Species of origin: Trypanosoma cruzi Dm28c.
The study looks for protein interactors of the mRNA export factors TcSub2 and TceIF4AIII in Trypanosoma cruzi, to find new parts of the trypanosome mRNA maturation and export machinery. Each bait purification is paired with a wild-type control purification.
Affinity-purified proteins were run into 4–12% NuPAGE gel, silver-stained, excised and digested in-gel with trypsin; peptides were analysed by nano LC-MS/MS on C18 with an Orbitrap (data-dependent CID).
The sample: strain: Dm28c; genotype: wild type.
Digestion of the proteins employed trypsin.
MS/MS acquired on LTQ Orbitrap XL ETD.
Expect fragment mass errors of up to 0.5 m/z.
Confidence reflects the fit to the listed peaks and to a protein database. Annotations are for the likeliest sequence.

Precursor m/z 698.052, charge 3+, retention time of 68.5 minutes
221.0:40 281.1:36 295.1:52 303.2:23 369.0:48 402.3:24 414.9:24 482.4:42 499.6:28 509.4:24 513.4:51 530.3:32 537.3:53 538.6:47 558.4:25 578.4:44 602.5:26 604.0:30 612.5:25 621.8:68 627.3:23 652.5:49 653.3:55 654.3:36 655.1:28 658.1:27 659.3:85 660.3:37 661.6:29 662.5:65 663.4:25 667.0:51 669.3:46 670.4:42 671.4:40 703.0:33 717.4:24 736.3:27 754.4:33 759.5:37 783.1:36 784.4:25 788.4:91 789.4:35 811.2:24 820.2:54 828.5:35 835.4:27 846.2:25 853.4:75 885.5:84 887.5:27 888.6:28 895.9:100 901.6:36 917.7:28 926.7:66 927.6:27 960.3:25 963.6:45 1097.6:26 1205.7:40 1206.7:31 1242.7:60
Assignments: 895.9 -> b16++ | 788.4 -> y6 | 659.3 -> y5 | 653.3 -> b12++ | 537.3 -> b5 | 963.6 -> b9 | 482.4 -> b9++ | 1205.7 -> b11 | 660.3 -> y5 13C | 789.4 -> y6 13C | 530.3 -> y4 | 1206.7 -> b11 13C | 658.1 -> y11++ | 887.5 -> y7 | 846.2 -> b15++ | 717.4 -> b13++ | 402.3 -> y3 | 509.4 -> a5 | 303.2 -> y2
Suggested sequence: (fo)-KPIAVLQNALEVEEQVQR [uncertain]